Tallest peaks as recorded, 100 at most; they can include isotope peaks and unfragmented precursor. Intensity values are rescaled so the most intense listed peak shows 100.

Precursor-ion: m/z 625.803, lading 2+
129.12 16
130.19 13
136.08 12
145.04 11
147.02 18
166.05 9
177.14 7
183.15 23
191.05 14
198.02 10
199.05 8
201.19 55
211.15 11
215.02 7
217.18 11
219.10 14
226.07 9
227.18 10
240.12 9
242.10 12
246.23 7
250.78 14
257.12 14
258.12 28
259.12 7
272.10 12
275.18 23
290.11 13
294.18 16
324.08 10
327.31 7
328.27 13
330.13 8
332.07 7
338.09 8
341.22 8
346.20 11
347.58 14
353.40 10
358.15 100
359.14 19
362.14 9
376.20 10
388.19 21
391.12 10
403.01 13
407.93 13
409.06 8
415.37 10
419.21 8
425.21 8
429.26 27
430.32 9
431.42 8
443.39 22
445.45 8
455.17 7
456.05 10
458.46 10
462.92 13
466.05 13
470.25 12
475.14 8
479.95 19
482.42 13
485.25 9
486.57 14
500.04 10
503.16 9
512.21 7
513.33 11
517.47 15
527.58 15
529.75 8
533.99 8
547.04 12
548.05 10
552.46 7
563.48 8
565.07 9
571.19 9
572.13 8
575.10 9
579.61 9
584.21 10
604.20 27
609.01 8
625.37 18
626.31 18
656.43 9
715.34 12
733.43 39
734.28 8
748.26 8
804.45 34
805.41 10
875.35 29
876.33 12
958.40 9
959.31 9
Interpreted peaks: y1 (147.02) | y2 (275.18) | y3 (388.19) | y4 (517.47) | y5 (604.20) | y6 (733.43) | y7 (804.45) | y8 (875.35) | b3 (376.20) | y1-H2O (129.12) | y2-H2O (257.12) | b2-H2O (211.15) | b3-H2O (358.15) | b9-H2O (958.40) | a2 (201.19) | a4 (419.21) | b3-H2O+i (359.14) | y7+i (805.41) | y8+i (876.33)
Potential peptides:
1. EVM[Oxidation]AAESELQK (99%)
Modified residues: oxidation on M3 | Intensity explained: 34% | Bonds covered: 8 of 10 | Protein match: Protein DPCD (Dpcd, Q6AYM4) | Species: Rattus norvegicus | Precursor neutral mass: 1249.591 Da | Order not shown by the fragments: E1-M3

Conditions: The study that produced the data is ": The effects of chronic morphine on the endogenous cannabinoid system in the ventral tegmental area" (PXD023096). The sample is from Rattus norvegicus. The sample: strain: Sprague Dawley; material: ventral tegmental area tissue; extract: RIPA lysate, SDS-PAGE in-gel trypsin digest. The instrument used was Orbitrap Fusion Lumos. Fragment m/z values are accurate only to about 0.5.